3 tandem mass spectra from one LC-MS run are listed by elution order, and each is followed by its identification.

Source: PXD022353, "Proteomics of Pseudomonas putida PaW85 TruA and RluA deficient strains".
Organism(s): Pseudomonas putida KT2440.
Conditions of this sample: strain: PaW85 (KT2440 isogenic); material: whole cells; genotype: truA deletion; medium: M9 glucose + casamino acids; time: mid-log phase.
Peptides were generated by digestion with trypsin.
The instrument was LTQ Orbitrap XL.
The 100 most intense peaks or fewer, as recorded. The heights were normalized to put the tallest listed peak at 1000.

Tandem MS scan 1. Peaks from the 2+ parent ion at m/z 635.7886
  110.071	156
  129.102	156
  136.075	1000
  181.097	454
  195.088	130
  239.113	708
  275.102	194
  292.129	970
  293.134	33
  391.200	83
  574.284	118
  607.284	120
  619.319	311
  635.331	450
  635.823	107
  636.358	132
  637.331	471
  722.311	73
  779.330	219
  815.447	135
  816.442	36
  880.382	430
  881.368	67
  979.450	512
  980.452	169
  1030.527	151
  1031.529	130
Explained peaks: 129.102 -> y1-18 | 136.075 -> imm. Y | 275.102 -> b2-17 | 292.129 -> b2 | 293.134 -> b2+i | 391.200 -> b3 | 607.284 -> y6 | 722.311 -> y7 | 779.330 -> y8 | 880.382 -> y9 | 979.450 -> y10 | 980.452 -> y10+i
Sequences that fit:
- YQVTGN[Deamidated]GGSMQK: probable, 90%
Calculated mass: 1269.5660 Da

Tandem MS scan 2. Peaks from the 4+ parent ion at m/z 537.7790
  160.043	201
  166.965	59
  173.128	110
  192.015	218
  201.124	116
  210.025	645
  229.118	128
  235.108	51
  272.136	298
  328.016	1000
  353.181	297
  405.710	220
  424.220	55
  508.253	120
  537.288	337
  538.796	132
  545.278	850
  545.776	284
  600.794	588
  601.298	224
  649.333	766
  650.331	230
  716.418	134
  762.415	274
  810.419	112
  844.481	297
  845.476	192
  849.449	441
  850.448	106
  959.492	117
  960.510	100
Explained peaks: 272.136 -> b2 | 508.253 -> b10^2 | 600.794 -> b12^2 | 601.298 -> b12^2+i | 649.333 -> y6 | 650.331 -> y6+i | 762.415 -> y7 | 849.449 -> y8 | 850.448 -> y8+i
Sequences that fit:
- RN[Deamidated]GKVVMGGDGQVSLGNTVMK: probable, 85%
- something unlisted: unlikely, 15%
Calculated mass: 2147.0827 Da

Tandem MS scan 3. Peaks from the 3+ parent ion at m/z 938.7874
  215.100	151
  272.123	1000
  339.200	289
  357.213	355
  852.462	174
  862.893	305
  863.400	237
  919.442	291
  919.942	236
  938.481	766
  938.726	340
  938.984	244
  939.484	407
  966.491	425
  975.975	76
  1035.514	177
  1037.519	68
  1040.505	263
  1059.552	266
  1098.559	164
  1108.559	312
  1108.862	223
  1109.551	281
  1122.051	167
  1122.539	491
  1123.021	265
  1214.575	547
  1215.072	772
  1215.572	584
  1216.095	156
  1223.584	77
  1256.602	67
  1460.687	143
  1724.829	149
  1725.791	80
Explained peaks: 215.100 -> b2 | 272.123 -> b3 | 862.893 -> y17^2 | 863.400 -> y17^2+i | 919.442 -> y18^2 | 919.942 -> y18^2+i | 966.491 -> y9 | 975.975 -> y19^2 | 1037.519 -> y10 | 1040.505 -> y20^2 | 1108.559 -> y11 | 1122.051 -> y21^2 | 1214.575 -> y23^2 | 1215.072 -> y23^2+i | 1215.572 -> y23^2+2i | 1223.584 -> y12 | 1256.602 -> b12-18
Sequences that fit:
- VDGIGQYELLGESLDDAAGEAFDKTAK at M+2: probable, 90%
Calculated mass: 2811.3450 Da